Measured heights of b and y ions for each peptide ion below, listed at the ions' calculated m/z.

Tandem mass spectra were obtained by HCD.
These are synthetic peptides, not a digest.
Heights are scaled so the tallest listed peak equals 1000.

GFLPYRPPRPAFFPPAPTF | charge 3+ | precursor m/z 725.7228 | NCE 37
Mz 166.086 Int 325 (y(1))
Mz 205.097 Int 304 (b(2))
Mz 267.134 Int 503 (y(2))
Mz 318.181 Int 102 (b(3))
Mz 364.187 Int 781 (y(3))
Mz 532.277 Int 41 (y(5))
Mz 542.806 Int 69 (b(9)(2+))
Mz 591.333 Int 31 (b(10)(2+))
Mz 626.851 Int 45 (b(11)(2+))
Mz 629.329 Int 181 (y(6))
Mz 700.385 Int 433 (b(12)(2+))
Mz 734.398 Int 309 (b(6))
Mz 773.919 Int 1000 (b(13)(2+))
Mz 822.446 Int 176 (b(14)(2+))
Mz 870.972 Int 460 (b(15)(2+))
Mz 906.491 Int 784 (b(16)(2+))
Mz 929.494 Int 240 (y(16)(2+))
Mz 986.036 Int 50 (y(17)(2+))
Mz 1084.605 Int 34 (b(9))
Mz 1441.763 Int 71 (y(13))

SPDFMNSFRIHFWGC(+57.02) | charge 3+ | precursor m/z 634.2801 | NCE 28
Mz 179.048 Int 971 (y(1))
Mz 185.092 Int 585 (b(2))
Mz 236.070 Int 930 (y(2))
Mz 300.119 Int 500 (b(3))
Mz 422.149 Int 513 (y(3))
Mz 447.187 Int 136 (b(4))
Mz 488.235 Int 28 (y(7)(2+))
Mz 541.740 Int 71 (b(9)(2+))
Mz 569.218 Int 237 (y(4))
Mz 598.282 Int 95 (b(10)(2+))
Mz 662.306 Int 221 (y(10)(2+))
Mz 666.811 Int 393 (b(11)(2+))
Mz 706.277 Int 155 (y(5))
Mz 727.826 Int 528 (y(11)(2+))
Mz 740.346 Int 336 (b(12)(2+))
Mz 801.361 Int 609 (y(12)(2+))
Mz 819.361 Int 211 (y(6))
Mz 833.385 Int 70 (b(13)(2+))
Mz 858.874 Int 1000 (y(13)(2+))
Mz 861.896 Int 255 (b(14)(2+))
Mz 907.401 Int 147 (y(14)(2+))
Mz 975.462 Int 53 (y(7))
Mz 1122.530 Int 32 (y(8))
Mz 1195.556 Int 63 (b(10))
Mz 1209.562 Int 56 (y(9))
Mz 1323.605 Int 63 (y(10))
Mz 1454.646 Int 30 (y(11))

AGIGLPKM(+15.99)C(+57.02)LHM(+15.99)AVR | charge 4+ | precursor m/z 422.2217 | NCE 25
Mz 129.066 Int 140 (b(2))
Mz 175.119 Int 49 (y(1))
Mz 242.150 Int 32 (b(3))
Mz 246.634 Int 6 (y(4)(2+))
Mz 274.187 Int 12 (y(2))
Mz 299.171 Int 85 (b(4))
Mz 315.163 Int 20 (y(5)(2+))
Mz 345.224 Int 46 (y(3))
Mz 371.705 Int 8 (y(6)(2+))
Mz 393.193 Int 15 (y(9)(3+))
Mz 412.255 Int 21 (b(5))
Mz 425.544 Int 707 (y(10)(3+))
Mz 451.720 Int 18 (y(7)(2+))
Mz 463.238 Int 87 (y(11)(3+))
Mz 482.246 Int 815 (y(12)(3+))
Mz 492.260 Int 74 (y(4))
Mz 519.940 Int 402 (y(13)(3+))
Mz 525.238 Int 67 (y(8)(2+))
Mz 538.947 Int 1000 (y(14)(3+))
Mz 589.286 Int 57 (y(9)(2+))
Mz 597.810 Int 8 (b(11)(2+))
Mz 629.319 Int 64 (y(5))
Mz 637.812 Int 865 (y(10)(2+))
Mz 694.354 Int 15 (y(11)(2+))
Mz 722.865 Int 269 (y(12)(2+))
Mz 742.403 Int 8 (y(6))
Mz 902.434 Int 14 (y(7))
Mz 1049.469 Int 13 (y(8))

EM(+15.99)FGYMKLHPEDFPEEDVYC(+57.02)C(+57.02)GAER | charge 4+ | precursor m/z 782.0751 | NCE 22
Mz 175.119 Int 37 (y(1))
Mz 296.629 Int 31 (y(5)(2+))
Mz 304.162 Int 36 (y(2))
Mz 375.199 Int 23 (y(3))
Mz 376.644 Int 146 (y(6)(2+))
Mz 432.220 Int 136 (y(4))
Mz 458.176 Int 378 (y(7)(2+))
Mz 507.710 Int 58 (y(8)(2+))
Mz 565.224 Int 15 (y(9)(2+))
Mz 580.258 Int 12 (b(14)(3+))
Mz 592.251 Int 308 (y(5))
Mz 623.273 Int 31 (b(15)(3+))
Mz 629.745 Int 11 (y(10)(2+))
Mz 666.287 Int 30 (b(16)(3+))
Mz 704.629 Int 112 (b(17)(3+))
Mz 737.652 Int 27 (b(18)(3+))
Mz 747.823 Int 14 (b(12)(2+))
Mz 752.281 Int 604 (y(6))
Mz 792.006 Int 21 (b(19)(3+))
Mz 821.357 Int 174 (b(13)(2+))
Mz 845.350 Int 10 (b(20)(3+))
Mz 869.884 Int 12 (b(14)(2+))
Mz 915.345 Int 688 (y(7))
Mz 934.405 Int 246 (b(15)(2+))
Mz 998.926 Int 121 (b(16)(2+))
Mz 999.417 Int 109 (y(24)(3+))
Mz 1014.413 Int 40 (y(8))
Mz 1016.458 Int 18 (b(8))
Mz 1056.440 Int 1000 (b(17)(2+))
Mz 1105.974 Int 521 (b(18)(2+))
Mz 1129.440 Int 45 (y(9))
Mz 1153.517 Int 30 (b(9))
Mz 1187.506 Int 101 (b(19)(2+))
Mz 1258.483 Int 14 (y(10))
Mz 1267.521 Int 12 (b(20)(2+))
Mz 1494.639 Int 15 (b(12))
Mz 1641.708 Int 8 (b(13))

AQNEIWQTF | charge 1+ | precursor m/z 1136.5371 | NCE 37
Mz 166.086 Int 106 (y(1))
Mz 200.103 Int 1000 (b(2))
Mz 267.134 Int 66 (y(2))
Mz 314.146 Int 529 (b(3))
Mz 443.188 Int 687 (b(4))
Mz 742.352 Int 59 (b(6))

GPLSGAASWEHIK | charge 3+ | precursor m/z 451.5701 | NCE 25
Mz 147.113 Int 102 (y(1))
Mz 155.081 Int 685 (b(2))
Mz 199.132 Int 7 (y(3)(2+))
Mz 260.197 Int 84 (y(2))
Mz 263.653 Int 3 (y(4)(2+))
Mz 268.166 Int 137 (b(3))
Mz 355.198 Int 76 (b(4))
Mz 356.692 Int 58 (y(5)(2+))
Mz 397.256 Int 105 (y(3))
Mz 400.208 Int 180 (y(6)(2+))
Mz 412.219 Int 19 (b(5))
Mz 435.727 Int 162 (y(7)(2+))
Mz 471.246 Int 106 (y(8)(2+))
Mz 483.256 Int 54 (b(6))
Mz 499.756 Int 402 (y(9)(2+))
Mz 526.298 Int 186 (y(4))
Mz 543.272 Int 1000 (y(10)(2+))
Mz 547.257 Int 19 (b(11)(2+))
Mz 554.293 Int 39 (b(7))
Mz 599.814 Int 589 (y(11)(2+))
Mz 603.799 Int 4 (b(12)(2+))
Mz 641.325 Int 15 (b(8))
Mz 648.341 Int 14 (y(12)(2+))
Mz 712.378 Int 207 (y(5))
Mz 799.410 Int 300 (y(6))
Mz 870.447 Int 158 (y(7))
Mz 941.484 Int 29 (y(8))
Mz 956.447 Int 4 (b(10))
Mz 998.505 Int 71 (y(9))
Mz 1085.537 Int 41 (y(10))
Mz 1093.506 Int 2 (b(11))

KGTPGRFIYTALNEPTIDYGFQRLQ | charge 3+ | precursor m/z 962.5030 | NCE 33
Mz 147.076 Int 336 (y(1))
Mz 186.124 Int 101 (b(2))
Mz 260.160 Int 57 (y(2))
Mz 287.171 Int 121 (b(3))
Mz 299.177 Int 44 (b(6)(2+))
Mz 416.262 Int 122 (y(3))
Mz 429.253 Int 32 (b(8)(2+))
Mz 510.785 Int 121 (b(9)(2+))
Mz 544.320 Int 138 (y(4))
Mz 561.309 Int 219 (b(10)(2+))
Mz 596.827 Int 455 (b(11)(2+))
Mz 653.369 Int 222 (b(12)(2+))
Mz 669.346 Int 162 (y(11)(2+))
Mz 691.389 Int 85 (y(5))
Mz 710.391 Int 301 (b(13)(2+))
Mz 744.415 Int 69 (b(7))
Mz 748.410 Int 635 (y(6))
Mz 774.912 Int 239 (b(14)(2+))
Mz 823.438 Int 54 (b(15)(2+))
Mz 857.499 Int 109 (b(8))
Mz 911.473 Int 1000 (y(7))
Mz 1020.562 Int 105 (b(9))
Mz 1026.500 Int 666 (y(8))
Mz 1121.610 Int 84 (b(10))
Mz 1139.584 Int 263 (y(9))
Mz 1192.647 Int 223 (b(11))
Mz 1240.632 Int 211 (y(10))
Mz 1305.731 Int 124 (b(12))
Mz 1337.685 Int 703 (y(11))
Mz 1419.774 Int 42 (b(13))
Mz 1466.727 Int 57 (y(12))
Mz 1548.817 Int 77 (b(14))
Mz 1580.770 Int 41 (y(13))

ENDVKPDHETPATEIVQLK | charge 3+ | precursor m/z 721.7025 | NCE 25
Mz 147.113 Int 100 (y(1))
Mz 260.197 Int 154 (y(2))
Mz 359.120 Int 126 (b(3))
Mz 487.324 Int 126 (y(4))
Mz 499.798 Int 606 (y(9)(2+))
Mz 532.736 Int 404 (b(9)(2+))
Mz 550.322 Int 157 (y(10)(2+))
Mz 583.260 Int 1000 (b(10)(2+))
Mz 789.412 Int 180 (y(14)(2+))
Mz 830.498 Int 126 (y(7))
Mz 853.460 Int 256 (y(15)(2+))
Mz 935.422 Int 105 (b(8))
Mz 952.455 Int 136 (b(17)(2+))
Mz 960.507 Int 162 (y(17)(2+))
Mz 998.588 Int 979 (y(9))
Mz 1099.636 Int 297 (y(10))
Mz 1165.512 Int 181 (b(10))

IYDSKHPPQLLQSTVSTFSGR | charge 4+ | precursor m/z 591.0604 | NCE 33
Mz 175.119 Int 60 (y(1))
Mz 232.140 Int 44 (y(2))
Mz 233.624 Int 16 (y(4)(2+))
Mz 277.155 Int 101 (b(2))
Mz 284.148 Int 24 (y(5)(2+))
Mz 319.172 Int 213 (y(3))
Mz 327.664 Int 17 (y(6)(2+))
Mz 392.182 Int 57 (b(3))
Mz 393.877 Int 13 (b(10)(3+))
Mz 431.571 Int 14 (b(11)(3+))
Mz 466.241 Int 390 (y(4))
Mz 474.258 Int 56 (b(12)(3+))
Mz 479.214 Int 14 (b(4))
Mz 533.769 Int 54 (b(9)(2+))
Mz 567.289 Int 288 (y(5))
Mz 590.311 Int 186 (b(10)(2+))
Mz 607.309 Int 41 (b(5))
Mz 646.854 Int 236 (b(11)(2+))
Mz 648.351 Int 14 (y(12)(2+))
Mz 654.321 Int 1000 (y(6))
Mz 710.883 Int 139 (b(12)(2+))
Mz 712.381 Int 23 (y(13)(2+))
Mz 744.367 Int 30 (b(6))
Mz 753.389 Int 201 (y(7))
Mz 754.399 Int 125 (b(13)(2+))
Mz 804.923 Int 71 (b(14)(2+))
Mz 854.437 Int 38 (y(8))
Mz 854.457 Int 38 (b(15)(2+))
Mz 941.469 Int 37 (y(9))
Mz 1066.532 Int 18 (b(9))
Mz 1179.616 Int 29 (b(10))
Mz 1182.611 Int 11 (y(11))
Mz 1292.700 Int 28 (b(11))